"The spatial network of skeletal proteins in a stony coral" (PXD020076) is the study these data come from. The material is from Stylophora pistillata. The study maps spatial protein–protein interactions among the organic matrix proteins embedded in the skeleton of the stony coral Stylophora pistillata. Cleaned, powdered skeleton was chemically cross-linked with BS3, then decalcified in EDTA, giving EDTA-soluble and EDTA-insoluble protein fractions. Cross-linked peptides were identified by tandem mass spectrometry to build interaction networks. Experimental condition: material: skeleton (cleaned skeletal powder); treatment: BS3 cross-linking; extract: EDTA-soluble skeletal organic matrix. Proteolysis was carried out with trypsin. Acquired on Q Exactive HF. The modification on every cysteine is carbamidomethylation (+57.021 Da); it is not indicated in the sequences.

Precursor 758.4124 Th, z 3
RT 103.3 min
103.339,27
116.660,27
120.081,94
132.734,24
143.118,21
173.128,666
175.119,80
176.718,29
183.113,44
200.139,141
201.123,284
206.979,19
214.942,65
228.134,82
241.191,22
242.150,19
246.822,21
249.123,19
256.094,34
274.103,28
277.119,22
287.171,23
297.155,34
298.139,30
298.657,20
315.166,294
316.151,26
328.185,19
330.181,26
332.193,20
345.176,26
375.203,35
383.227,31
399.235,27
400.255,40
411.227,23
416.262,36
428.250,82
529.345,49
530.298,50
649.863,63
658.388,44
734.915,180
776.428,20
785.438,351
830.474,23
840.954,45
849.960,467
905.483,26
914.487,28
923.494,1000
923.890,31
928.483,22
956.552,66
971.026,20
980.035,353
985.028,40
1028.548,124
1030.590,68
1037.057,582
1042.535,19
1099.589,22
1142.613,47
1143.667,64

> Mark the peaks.
175.119: y1 | 416.262: y3 | 529.345: y4 | 658.388: y5 | 956.552: y8 | 1142.613: y10 | 649.863: y11²⁺ | 734.915: y13²⁺ | 785.438: y14²⁺ | 849.960: y15²⁺ | 923.494: y16²⁺ | 980.035: y17²⁺ | 1037.057: y18²⁺ | 201.123: b2 | 315.166: b3 | 428.250: b4 | 399.235: y3-NH3 | 776.428: y14-H2O²⁺ | 840.954: y15-H2O²⁺ | 914.487: y16-H2O²⁺ | 971.026: y17-H2O²⁺ | 1028.548: y18-NH3²⁺ | 183.113: b2-H2O | 297.155: b3-H2O | 298.139: b3-NH3 | 411.227: b4-NH3 | 173.128: a2 | 287.171: a3 | 400.255: a4 | 200.139: int LN-CO | 228.134: int LN | 242.150: int IQ | 249.123: int FE-CO | 277.119: int FE | 375.203: int NLF | 120.081: immonium F

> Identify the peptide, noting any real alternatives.
SLNLFETGIRGEGIQELLQR
Confidence in the match: very strong, 99%

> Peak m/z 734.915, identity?
m/z 734.915 is due to y13²⁺, that is, the last 13 residues (GIRGEGIQELLQR), charge 2+.

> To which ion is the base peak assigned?
Ion y16²⁺ is the peak at m/z 923.494: the last 16 residues (FETGIRGEGIQELLQR), charge 2+.

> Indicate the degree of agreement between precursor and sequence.
Theoretical m/z 758.4131; mass error -1.0 ppm.